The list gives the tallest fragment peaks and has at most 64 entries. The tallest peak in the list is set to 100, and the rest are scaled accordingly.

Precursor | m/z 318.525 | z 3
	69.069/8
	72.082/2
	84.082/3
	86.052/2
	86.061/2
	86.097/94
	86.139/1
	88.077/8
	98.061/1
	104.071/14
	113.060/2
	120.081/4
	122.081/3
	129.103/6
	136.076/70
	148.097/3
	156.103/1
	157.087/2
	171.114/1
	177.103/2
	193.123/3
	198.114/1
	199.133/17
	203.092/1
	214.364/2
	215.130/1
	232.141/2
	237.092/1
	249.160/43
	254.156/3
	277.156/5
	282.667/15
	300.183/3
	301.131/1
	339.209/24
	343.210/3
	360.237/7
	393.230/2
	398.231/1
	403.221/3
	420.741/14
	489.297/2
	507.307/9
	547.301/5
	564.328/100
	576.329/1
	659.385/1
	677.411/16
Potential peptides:
* IYLGFKRG | firm
Mods: none | Elemental formula: C46H72N12O10 | Calculated monoisotopic mass: 952.5494 Da | Cleavages seen: 6 of 7 | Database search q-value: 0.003 | From protein: Mitochondrial import receptor subunit TOM7 homolog (TOMM7, Q9P0U1) | Taxon: Homo sapiens | Precursor neutral mass: 952.553 Da | Order not shown by the fragments: R7-G8
Ion assignments: [(84.082, "imm. K-NH3"), (86.097, "imm. L/I"), (120.081, "imm. F"), (136.076, "imm. Y"), (171.114, "int. LG"), (232.141, "y2"), (249.160, "a2"), (254.156, "y4++"), (277.156, "b2"), (282.667, "y5++"), (339.209, "y6++"), (343.210, "y3-NH3"), (360.237, "y3"), (420.741, "y7++"), (489.297, "y4-H2O"), (507.307, "y4"), (547.301, "y5-NH3"), (564.328, "y5"), (677.411, "y6")]

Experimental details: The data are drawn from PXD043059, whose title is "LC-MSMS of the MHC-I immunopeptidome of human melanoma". Organism(s): Homo sapiens. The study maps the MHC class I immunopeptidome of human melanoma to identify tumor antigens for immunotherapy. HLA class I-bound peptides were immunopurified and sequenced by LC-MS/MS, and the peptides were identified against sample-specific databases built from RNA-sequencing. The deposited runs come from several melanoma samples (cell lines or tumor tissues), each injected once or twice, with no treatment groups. Sample details: extract: MHC class I immunoprecipitated peptides. The peptides were measured without protease digestion. Instrument for these spectra: orbitrap.